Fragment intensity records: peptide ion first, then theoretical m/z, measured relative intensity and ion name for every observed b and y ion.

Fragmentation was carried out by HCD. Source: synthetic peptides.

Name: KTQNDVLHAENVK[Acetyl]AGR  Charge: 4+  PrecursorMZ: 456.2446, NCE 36
1007.527  200 <b9>, 936.490  800 <b8>, 886.474  100 <y8>, 799.431  2199 <b7>, 686.347  500 <b6>, 675.860  400 <y12^2>, 675.344  700 <b12^2>, 625.810  2500 <b11^2>,
587.278  900 <b5>, 572.352  200 <y5>, 568.788  1899 <b10^2>, 504.267  1200 <b9^2>, 473.283  5000 <y4>, 468.749  2500 <b8^2>, 358.208  100 <b3>, 303.178  9999 <y3>,
286.679  300 <y5^2>, 237.145  800 <y4^2>, 232.140  2199 <y2>, 230.150  300 <b2>, 175.119  2400 <y1>

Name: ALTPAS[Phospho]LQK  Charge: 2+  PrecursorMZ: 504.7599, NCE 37
824.391  700 <y7>, 723.344  2500 <y6>, 555.254  800 <y4>, 412.699  400 <y7^2>, 388.255  600 <y3>, 362.175  4899 <y6^2>, 286.176  1700 <b3>, 275.171  1200 <y2>,
185.128  9999 <b2>, 147.113  4099 <y1>

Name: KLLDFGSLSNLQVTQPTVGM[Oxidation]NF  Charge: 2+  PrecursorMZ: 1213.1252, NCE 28
1644.896  300 <b15>, 1516.837  300 <b14>, 1415.789  1000 <b13>, 1316.721  800 <b12>, 1237.588  100 <y11>, 1188.662  900 <b11>, 1109.530  200 <y10>, 1075.578  500 <b10>,
1010.461  600 <y9>, 971.536  100 <b18^2>, 961.535  400 <b9>, 909.413  700 <y8>, 874.503  700 <b8>, 871.478  100 <b16^2>, 822.951  200 <b15^2>, 781.355  9999 <y7>,
761.419  300 <b7>, 758.922  200 <b14^2>, 708.398  200 <b13^2>, 684.302  200 <y6>, 674.387  100 <b6>, 658.864  300 <b12^2>, 617.366  300 <b5>, 583.254  1200 <y5>,
484.186  1400 <y4>, 470.297  500 <b4>, 427.165  700 <y3>, 355.270  300 <b3>, 280.129  1600 <y2>

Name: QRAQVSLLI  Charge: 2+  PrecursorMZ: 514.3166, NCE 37
896.531  1400 <b8>, 783.447  9999 <b7>, 670.363  7099 <b6>, 583.331  1700 <b5>, 484.263  2099 <b4>, 392.227  100 <b7^2>, 356.204  400 <b3>, 335.685  700 <b6^2>,
292.169  500 <b5^2>, 285.167  400 <b2>, 245.186  2400 <y2>, 242.635  600 <b4^2>, 132.102  2400 <y1>

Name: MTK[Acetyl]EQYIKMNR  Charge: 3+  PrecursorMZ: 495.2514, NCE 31
1081.546  4099 <y8>, 952.503  3401 <y7>, 824.445  3401 <y6>, 676.853  9999 <y10^2>, 661.381  3899 <y5>, 660.302  500 <b5>, 626.329  9501 <y9^2>, 548.297  6699 <y4>,
541.277  3701 <y8^2>, 532.776  1200 <b8^2>, 476.755  1200 <y7^2>, 420.202  3701 <y3>, 412.726  600 <y6^2>, 331.194  500 <y5^2>, 289.162  1000 <y2>, 274.652  500 <y4^2>,
233.095  1200 <b2>, 175.119  900 <y1>

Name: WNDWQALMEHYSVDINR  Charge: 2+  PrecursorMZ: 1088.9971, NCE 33
1575.758  2300 <y13>, 1474.621  400 <b11>, 1447.700  7001 <y12>, 1376.663  6699 <y11>, 1311.557  1000 <b10>, 1263.579  9999 <y10>, 1174.499  300 <b9>, 1132.538  7699 <y9>,
1003.496  9398 <y8>, 1001.941  600 <b16^2>, 995.957  1899 <y16^2>, 938.936  1500 <y15^2>, 914.416  1400 <b7>, 881.422  3401 <y14^2>, 866.437  6699 <y7>, 801.331  1700 <b6>,
788.383  400 <y13^2>, 730.294  1200 <b5>, 724.354  1400 <y12^2>, 703.373  6699 <y6>, 688.835  700 <y11^2>, 632.293  200 <y10^2>, 616.341  1300 <y5>, 602.236  1500 <b4>,
517.273  3300 <y4>, 416.156  6201 <b3>, 402.246  7997 <y3>, 301.130  2099 <b2>, 289.162  1800 <y2>, 175.119  1800 <y1>

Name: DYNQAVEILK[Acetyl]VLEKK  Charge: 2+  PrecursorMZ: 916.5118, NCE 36
1311.825  5698 <y11>, 1240.787  7699 <y10>, 1141.719  9301 <y9>, 1012.677  4799 <y8>, 933.431  500 <b8>, 899.592  7900 <y7>, 820.347  500 <b7>, 786.508  6298 <y6>,
691.305  700 <b6>, 616.403  7997 <y5>, 592.236  8197 <b5>, 521.199  5000 <b4>, 517.334  8900 <y4>, 404.250  3899 <y3>, 393.140  7402 <b3>, 279.098  9999 <b2>,
275.208  5898 <y2>, 147.113  2600 <y1>

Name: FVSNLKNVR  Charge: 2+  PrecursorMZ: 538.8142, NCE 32
929.553  600 <y8>, 830.484  9999 <y7>, 743.452  1400 <y6>, 629.409  1500 <y5>, 561.303  200 <b5>, 516.325  2600 <y4>, 465.280  2099 <y8^2>, 448.219  200 <b4>,
415.746  5698 <y7^2>, 388.230  1200 <y3>, 372.230  600 <y6^2>, 334.176  300 <b3>, 315.208  300 <y5^2>, 274.187  300 <y2>, 247.144  2199 <b2>, 175.119  1200 <y1>